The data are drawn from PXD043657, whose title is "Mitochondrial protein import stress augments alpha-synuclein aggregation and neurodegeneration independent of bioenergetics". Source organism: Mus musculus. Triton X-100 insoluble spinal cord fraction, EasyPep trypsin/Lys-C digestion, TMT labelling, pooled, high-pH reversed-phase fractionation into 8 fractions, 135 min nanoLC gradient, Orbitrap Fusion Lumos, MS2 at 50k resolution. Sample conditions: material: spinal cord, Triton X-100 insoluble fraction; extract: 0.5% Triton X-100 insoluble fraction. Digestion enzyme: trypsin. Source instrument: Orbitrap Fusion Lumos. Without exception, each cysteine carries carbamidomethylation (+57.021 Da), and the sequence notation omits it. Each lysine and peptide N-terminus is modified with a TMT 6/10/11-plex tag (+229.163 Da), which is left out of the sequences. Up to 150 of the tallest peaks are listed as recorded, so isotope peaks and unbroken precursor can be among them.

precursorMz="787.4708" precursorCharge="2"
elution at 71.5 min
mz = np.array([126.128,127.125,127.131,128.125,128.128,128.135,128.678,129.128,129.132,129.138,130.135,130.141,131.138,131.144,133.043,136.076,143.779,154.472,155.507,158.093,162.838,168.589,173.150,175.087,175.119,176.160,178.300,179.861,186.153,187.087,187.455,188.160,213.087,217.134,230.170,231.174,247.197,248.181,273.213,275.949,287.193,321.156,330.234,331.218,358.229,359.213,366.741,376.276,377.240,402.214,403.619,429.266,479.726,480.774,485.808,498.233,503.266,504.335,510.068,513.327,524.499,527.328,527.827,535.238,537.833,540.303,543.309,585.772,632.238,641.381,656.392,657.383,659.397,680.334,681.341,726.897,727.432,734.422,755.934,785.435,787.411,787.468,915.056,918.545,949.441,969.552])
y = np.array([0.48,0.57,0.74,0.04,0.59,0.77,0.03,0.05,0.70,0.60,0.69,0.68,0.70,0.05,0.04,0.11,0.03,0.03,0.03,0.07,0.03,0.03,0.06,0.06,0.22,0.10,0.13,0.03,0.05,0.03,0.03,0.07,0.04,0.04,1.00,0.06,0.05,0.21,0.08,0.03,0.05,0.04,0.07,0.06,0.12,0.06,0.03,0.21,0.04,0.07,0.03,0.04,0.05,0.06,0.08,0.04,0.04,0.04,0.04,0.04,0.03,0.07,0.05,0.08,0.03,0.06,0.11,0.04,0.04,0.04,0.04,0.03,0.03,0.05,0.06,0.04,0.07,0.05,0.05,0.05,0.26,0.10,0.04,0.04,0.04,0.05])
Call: QANLALEQTK, probability 0.99
Formula: C63[13C]8H122N16[15N]2O21; Mass error: +1.9 ppm; Matched intensity: 71%; Protein match: Serine/threonine-protein kinase 32A (Stk32a, Q8BGW6); Location: 375-384; Taxon: Mus musculus; Observed mass: 1572.927 Da
Fragment assignments: 376.28 = y1 | 734.42 = y4 | 918.55 = y6 | 358.23 = b1 | 429.27 = b2 | 543.31 = b3 | 656.39 = b4 | 727.43 = b5 | 969.55 = b7 | 330.23 = a1 | 787.47 = p++ | 230.17 = whole tag | 126.13 = reporter | 127.13 = reporter | 127.13 = reporter | 128.13 = reporter | 128.13 = reporter | 128.14 = reporter | 129.13 = reporter | 129.13 = reporter | 129.14 = reporter | 130.14 = reporter | 130.14 = reporter | 131.14 = reporter | 131.14 = reporter | 231.17 = whole tag isotope